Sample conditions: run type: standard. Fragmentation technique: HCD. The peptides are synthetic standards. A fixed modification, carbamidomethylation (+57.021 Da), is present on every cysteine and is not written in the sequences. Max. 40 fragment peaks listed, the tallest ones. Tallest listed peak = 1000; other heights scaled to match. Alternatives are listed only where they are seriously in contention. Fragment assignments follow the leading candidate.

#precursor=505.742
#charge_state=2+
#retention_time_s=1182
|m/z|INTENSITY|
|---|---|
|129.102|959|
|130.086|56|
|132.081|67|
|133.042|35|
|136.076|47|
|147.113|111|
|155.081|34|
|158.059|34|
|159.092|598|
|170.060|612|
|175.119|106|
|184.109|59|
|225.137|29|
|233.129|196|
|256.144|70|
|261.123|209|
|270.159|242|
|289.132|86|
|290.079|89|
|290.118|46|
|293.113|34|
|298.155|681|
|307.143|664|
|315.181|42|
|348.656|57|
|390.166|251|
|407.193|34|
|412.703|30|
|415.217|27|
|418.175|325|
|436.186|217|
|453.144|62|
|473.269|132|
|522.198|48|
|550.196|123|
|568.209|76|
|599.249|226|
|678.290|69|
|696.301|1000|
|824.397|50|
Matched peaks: {"129.10": "y1-H2O", "130.09": "y1-NH3", "133.04": "immonium C(cam)", "136.08": "immonium Y", "147.11": "y1", "159.09": "immonium W", "233.13": "int PY-CO", "261.12": "int PY", "289.13": "y2-H2O", "290.08": "int EC", "290.12": "y2-NH3", "293.11": "int YE", "298.16": "b2-NH3", "307.14": "y2", "315.18": "b2", "348.66": "y5^2", "390.17": "int PYE", "412.70": "y6^2", "418.18": "y3-H2O", "436.19": "y3", "453.14": "int YEC", "550.20": "int PYEC", "599.25": "y4", "678.29": "y5-H2O", "696.30": "y5", "824.40": "y6"}
Leading candidate: WKPYECK (confidence 99%)
Modifications: only the fixed ones
Chemical formula: C47H67N11O12S
Calculated mass: 1009.4691 Da
Bond coverage: 6 of 6
Precursor neutral mass: 1009.469 Da